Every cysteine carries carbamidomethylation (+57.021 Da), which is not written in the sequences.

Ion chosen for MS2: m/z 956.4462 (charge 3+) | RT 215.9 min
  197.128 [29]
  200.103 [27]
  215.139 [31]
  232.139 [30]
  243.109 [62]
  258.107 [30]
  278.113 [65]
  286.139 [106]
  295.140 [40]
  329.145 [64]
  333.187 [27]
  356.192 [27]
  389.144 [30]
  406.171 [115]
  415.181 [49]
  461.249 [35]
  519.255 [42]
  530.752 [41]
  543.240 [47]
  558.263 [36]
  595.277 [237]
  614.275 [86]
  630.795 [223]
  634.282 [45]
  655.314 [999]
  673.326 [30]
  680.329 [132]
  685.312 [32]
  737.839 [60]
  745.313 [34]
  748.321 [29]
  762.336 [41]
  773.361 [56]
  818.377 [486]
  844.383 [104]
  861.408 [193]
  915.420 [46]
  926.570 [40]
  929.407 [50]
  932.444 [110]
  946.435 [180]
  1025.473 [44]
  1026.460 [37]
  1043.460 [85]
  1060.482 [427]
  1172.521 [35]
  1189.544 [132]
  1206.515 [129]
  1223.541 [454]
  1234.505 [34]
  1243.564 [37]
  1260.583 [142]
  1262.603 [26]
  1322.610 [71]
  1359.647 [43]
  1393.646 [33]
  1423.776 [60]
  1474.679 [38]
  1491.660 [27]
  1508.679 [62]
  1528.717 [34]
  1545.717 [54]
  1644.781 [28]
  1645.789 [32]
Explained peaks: 232.139 is y2 +GR, 333.187 is y3 +T, 461.249 is y5 +GA, 558.263 is y6 +N(-nh3), 655.314 is y7 +P, 818.377 is y8 +Y, 946.435 is y9 +Q, 1060.482 is y10 +N, 1223.541 is y11 +Y, 1322.610 is y12 +V, 1393.646 is y13 +A, 1508.679 is y14 +D, 356.192 is b4, 519.255 is b5 +Y, 634.282 is b6 +D, 762.336 is b7 +Q, 861.408 is b8 +V, 932.444 is b9 +A, 1189.544 is b11 +QE, 1260.583 is b12 +A, 1359.647 is b13 +V, 1474.679 is b14 +D, 1545.717 is b15 +A, 1644.781 is b16 +V, 929.407 is y9-NH3, 1206.515 is y11-NH3, 745.313 is b7-NH3, 844.383 is b8-NH3, 915.420 is b9-NH3, 1172.521 is b11-NH3, 1243.564 is b12-NH3, 200.103 is internal-AQ, 243.109 is internal-NQ, 258.107 is internal-QE, 278.113 is internal-NY, 286.139 is internal-AVD, 329.145 is internal-AQE, 406.171 is internal-YNQ, 415.181 is internal-EAVD, 1645.789 is b16 13C
Peptide call: LAGNYDQVAQEAVDAVYNQYPN(-nh3)GATGR [more likely than not]
Measured neutral mass: 2866.317 Da

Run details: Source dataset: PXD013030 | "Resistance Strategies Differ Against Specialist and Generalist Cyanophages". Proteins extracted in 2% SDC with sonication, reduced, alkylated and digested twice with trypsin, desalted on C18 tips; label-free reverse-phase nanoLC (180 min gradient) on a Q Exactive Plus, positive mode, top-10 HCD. Sample details: organism: Synechococcus; treatment: uninfected. Proteolysis was carried out with trypsin. Fragmented by HCD.